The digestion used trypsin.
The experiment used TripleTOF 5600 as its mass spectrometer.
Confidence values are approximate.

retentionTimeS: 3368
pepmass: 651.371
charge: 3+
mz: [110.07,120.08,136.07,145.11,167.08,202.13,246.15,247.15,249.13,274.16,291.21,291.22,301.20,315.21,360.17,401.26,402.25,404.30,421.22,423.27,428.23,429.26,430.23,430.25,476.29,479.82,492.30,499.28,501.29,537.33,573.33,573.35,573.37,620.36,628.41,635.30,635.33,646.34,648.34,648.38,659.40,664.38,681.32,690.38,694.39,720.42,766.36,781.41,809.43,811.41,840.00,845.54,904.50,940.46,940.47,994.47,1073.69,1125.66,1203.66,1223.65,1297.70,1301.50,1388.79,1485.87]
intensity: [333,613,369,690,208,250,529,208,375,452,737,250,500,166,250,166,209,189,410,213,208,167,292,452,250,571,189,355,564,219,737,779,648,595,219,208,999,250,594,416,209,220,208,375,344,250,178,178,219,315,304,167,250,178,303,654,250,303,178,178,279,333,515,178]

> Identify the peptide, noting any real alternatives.
[+144.1021]-EFVDMLDLK[+144.1021]PGQK[+144.1021]
Conf.: 0.99
Could also be: none

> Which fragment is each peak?
y2-NH3 402.25 | b2 421.22 | y5^2 423.27 | y3 476.29 | y6^2 479.82 | a3 492.30 | y7^2 537.33 | y4 573.35 | b4 635.33 | y9^2 659.40 | b9^2 690.38 | b5 766.36 | y5 845.54 | b7 994.47